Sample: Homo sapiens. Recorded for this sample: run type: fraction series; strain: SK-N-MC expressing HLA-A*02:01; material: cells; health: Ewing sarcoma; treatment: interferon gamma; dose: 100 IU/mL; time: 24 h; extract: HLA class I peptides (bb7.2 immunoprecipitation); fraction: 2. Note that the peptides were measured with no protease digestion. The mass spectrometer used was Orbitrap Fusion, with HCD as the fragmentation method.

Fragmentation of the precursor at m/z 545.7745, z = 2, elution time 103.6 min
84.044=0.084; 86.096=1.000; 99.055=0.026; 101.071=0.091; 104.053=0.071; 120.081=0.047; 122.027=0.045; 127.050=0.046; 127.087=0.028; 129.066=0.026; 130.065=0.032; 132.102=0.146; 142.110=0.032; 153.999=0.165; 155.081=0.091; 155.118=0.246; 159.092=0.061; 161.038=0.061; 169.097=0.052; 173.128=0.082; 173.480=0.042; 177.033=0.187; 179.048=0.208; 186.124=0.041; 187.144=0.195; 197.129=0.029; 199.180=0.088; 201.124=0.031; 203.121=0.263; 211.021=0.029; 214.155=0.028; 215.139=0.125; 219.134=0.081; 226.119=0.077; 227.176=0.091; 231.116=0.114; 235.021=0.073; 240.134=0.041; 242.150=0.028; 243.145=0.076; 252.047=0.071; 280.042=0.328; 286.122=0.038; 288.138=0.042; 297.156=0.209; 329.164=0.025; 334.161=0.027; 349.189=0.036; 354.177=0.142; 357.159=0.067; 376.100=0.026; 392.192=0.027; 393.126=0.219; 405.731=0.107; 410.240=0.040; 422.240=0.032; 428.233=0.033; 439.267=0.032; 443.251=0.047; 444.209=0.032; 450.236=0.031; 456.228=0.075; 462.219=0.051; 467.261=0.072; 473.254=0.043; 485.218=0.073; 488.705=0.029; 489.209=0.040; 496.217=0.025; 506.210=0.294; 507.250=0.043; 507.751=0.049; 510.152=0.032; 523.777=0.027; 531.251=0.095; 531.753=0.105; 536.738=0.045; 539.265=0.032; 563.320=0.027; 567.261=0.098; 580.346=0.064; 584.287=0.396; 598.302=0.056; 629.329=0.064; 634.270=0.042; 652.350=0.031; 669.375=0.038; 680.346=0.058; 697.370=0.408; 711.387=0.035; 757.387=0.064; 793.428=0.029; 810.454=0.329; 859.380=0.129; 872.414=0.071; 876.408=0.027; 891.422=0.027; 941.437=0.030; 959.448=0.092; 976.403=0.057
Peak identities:
ion	m/z
y1	132.102
y2	219.134
y3	334.161
y4	462.219
y7	876.408
b2	215.139
b4	443.251
b5	629.329
b6	757.387
b7	872.414
b8	959.448
y2-H2O	201.124
y4-H2O	444.209
y7-NH3	859.380
b2-H2O	197.129
b8-H2O	941.437
a2	187.144
immonium Q-NH3	84.044
immonium L/I	86.096
immonium Q	101.071
immonium W	159.092
Putative IDs:
- TLLDWQDSL: secure, 99%
PTMs: none; Formula: C49H75N11O17; Theoretical neutral mass: 1089.5342 Da; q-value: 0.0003; Protein: AT-rich interactive domain-containing protein 1A (ARID1A, O14497); Order not shown by the fragments: T1-L2, L3-D4